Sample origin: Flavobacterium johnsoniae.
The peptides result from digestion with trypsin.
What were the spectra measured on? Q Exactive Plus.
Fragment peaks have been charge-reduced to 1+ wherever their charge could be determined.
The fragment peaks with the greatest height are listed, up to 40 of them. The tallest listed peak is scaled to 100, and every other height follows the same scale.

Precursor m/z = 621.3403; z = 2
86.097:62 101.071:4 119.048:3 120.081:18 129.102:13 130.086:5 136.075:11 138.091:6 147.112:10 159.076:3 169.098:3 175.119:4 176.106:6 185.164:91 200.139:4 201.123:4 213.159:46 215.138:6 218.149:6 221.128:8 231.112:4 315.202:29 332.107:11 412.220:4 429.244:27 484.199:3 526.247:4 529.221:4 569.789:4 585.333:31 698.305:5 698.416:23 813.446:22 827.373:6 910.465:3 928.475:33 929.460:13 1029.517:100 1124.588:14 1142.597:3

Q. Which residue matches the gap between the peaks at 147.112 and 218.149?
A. Difference 71.037, in line with alanine (A) (residue mass 71.037).

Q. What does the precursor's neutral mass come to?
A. It is 1240.666 Da, since (m/z − 1.00728) × 2 gives that value.

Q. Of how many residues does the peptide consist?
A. Number of residues: 12.

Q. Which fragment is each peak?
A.
147.112,y1
218.149,y2
315.202,y3
429.244,y4
585.333,y6
698.416,y7
928.475,y9
1029.517,y10
1142.597,y11
213.159,b2
129.102,y1-H2O
130.086,y1-NH3
200.139,y2-H2O
201.123,y2-NH3
412.220,y4-NH3
1124.588,y11-H2O
526.247,b5-H2O
185.164,a2
169.098,int. PA
215.138,int. LT
332.107,int. TN[+0.9840]D
86.097,imm. L/I

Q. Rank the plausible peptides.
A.
* VLTN[+0.9840]DLGVNPAK (almost certain)

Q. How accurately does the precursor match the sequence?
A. Computed m/z 621.3404, giving -0.2 ppm error.